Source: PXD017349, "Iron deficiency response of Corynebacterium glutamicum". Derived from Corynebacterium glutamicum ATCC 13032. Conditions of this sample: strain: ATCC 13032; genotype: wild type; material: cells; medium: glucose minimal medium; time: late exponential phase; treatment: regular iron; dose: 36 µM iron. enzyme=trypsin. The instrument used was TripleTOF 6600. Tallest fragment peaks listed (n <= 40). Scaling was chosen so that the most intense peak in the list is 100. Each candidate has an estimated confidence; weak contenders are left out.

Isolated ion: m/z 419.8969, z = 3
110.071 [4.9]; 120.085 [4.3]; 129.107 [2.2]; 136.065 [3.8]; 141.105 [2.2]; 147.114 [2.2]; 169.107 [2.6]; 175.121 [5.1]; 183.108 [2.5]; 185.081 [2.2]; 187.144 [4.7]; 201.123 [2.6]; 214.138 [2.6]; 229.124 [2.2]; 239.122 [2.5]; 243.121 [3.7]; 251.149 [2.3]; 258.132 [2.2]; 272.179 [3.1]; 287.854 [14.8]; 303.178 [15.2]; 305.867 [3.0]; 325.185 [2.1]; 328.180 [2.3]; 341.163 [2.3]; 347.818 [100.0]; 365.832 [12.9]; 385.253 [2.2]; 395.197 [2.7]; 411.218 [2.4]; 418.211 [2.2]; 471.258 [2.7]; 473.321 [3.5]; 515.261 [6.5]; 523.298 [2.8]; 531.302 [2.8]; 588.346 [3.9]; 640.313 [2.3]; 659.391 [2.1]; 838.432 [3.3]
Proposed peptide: TLLSSAGLPDQR, probability 0.90
Modifications: none
Calculated mass: 1256.6725 Da
Share of listed intensity explained: 14%
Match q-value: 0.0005
Species: Corynebacterium glutamicum
Neutral mass: 1256.669 Da
Order taken from the database: T1-L8
Explained peaks: [(175.12, "y1"), (303.18, "y2"), (418.21, "y3"), (515.26, "y4"), (258.13, "y4++"), (187.14, "a2")]